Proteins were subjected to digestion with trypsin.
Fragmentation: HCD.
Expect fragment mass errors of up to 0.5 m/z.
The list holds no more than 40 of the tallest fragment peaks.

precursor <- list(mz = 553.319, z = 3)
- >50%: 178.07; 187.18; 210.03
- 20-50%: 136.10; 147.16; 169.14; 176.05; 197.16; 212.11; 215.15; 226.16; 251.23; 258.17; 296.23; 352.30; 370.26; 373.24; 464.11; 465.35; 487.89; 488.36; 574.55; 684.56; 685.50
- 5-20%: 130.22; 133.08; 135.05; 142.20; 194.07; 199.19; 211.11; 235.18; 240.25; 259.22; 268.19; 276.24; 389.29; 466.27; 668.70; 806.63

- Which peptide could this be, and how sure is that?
  TIHLHPQFPVVIEK
How sure: very strong
Other contenders: none close

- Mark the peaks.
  {"a_2": 187.18, "y_4": 488.36, "y_1": 147.16, "y_6": 684.56, "b_3": 352.30, "b_2-H2O": 197.16, "b_2": 215.15, "y_2-H2O": 258.17, "b_8++": 487.89, "b_4": 465.35, "y_2": 276.24, "y_3": 389.29}

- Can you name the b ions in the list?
  b2, b3, b4 and b8.